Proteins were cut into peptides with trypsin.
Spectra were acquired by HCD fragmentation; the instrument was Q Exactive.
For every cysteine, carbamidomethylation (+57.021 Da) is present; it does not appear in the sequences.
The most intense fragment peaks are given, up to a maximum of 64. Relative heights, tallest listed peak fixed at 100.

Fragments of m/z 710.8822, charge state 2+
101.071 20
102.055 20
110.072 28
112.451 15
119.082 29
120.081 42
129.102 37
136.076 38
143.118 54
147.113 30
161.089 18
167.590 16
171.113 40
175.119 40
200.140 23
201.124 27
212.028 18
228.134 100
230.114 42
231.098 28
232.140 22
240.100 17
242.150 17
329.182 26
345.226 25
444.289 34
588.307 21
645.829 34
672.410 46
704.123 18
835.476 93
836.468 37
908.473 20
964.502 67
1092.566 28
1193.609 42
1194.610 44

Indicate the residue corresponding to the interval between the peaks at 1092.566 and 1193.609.
Measured gap 101.043 versus residue mass 101.048: a match to threonine (T).

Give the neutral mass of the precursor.
It comes to 1419.750 Da, via (m/z − 1.00728) × 2.

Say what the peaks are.
| m/z | ion |
|---|---|
| 228.13 | b2 |
| 835.48 | y7 |
| 964.50 | y8 |
| 143.12 | int(LG-CO) |
| 672.41 | y6 |
| 1194.61 | y10 isotope |
| 230.11 | int(TQ) |
| 1193.61 | y10 |
| 171.11 | int(LG) |
| 175.12 | y1 |
| 136.08 | imm(Y) |
| 444.29 | y4 |
| 645.83 | y11-NH3++ |
| 1092.57 | y9 |
| 329.18 | b3 |
| 345.23 | y3 |
| 200.14 | a2 |
| 232.14 | y2 |
| 588.31 | y10-H2O++ |
| 101.07 | imm(Q) |
| 102.06 | imm(E) |

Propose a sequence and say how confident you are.
INTQEYLDVLGR (confident, 99%)